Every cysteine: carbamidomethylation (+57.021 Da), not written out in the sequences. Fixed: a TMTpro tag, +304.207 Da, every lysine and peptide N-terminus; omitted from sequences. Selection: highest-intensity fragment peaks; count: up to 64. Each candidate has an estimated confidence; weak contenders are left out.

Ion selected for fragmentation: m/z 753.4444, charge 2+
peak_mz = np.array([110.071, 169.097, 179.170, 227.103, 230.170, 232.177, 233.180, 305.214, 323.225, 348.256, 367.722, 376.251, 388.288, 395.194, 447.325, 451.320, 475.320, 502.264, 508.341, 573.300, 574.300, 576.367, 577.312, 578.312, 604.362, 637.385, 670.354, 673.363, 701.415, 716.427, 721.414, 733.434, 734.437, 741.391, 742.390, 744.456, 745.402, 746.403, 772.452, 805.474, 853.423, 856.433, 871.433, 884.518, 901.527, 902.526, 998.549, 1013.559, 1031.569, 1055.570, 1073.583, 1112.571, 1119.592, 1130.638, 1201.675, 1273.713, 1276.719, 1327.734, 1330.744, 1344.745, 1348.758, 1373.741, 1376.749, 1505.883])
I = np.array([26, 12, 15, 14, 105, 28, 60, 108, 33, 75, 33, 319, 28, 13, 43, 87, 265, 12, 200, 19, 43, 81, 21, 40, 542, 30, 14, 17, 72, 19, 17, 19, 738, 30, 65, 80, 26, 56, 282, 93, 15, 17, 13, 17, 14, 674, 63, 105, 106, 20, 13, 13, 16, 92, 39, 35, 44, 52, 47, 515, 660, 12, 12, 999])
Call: AVEPAPEGK (almost certain, 99%)
Molecular formula: C55[13C]14H114N12[15N]4O20
Bonds covered: 8 of 8
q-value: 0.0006
Order not fixed by the main ion series: none
Interpreted peaks: 451.320 y1; 508.341 y2; 637.385 y3; 734.437 y4; 367.722 y4++; 805.474 y5; 902.526 y6; 1031.569 y7; 1130.638 y8; 376.251 b1; 475.320 b2; 604.362 b3; 701.415 b4; 772.452 b5; 998.549 b7; 1055.570 b8; 716.427 y4-H2O; 884.518 y6-H2O; 1013.559 y7-H2O; 348.256 a1; 447.325 a2; 576.367 a3; 744.456 a5; 1505.883 precursor; 169.097 int PA; 227.103 int EP; 395.194 int EPAP; 305.214 whole tag

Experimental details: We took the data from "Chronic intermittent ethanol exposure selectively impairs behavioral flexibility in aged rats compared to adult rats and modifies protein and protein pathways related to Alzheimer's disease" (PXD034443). Source species: Rattus norvegicus. The sample: material: hippocampus; time: aged (70 weeks old at start); tmt mix: ethanol gavage and water gavage rats; fraction: 19. Digestion: trypsin. MS instrument: Q Exactive HF.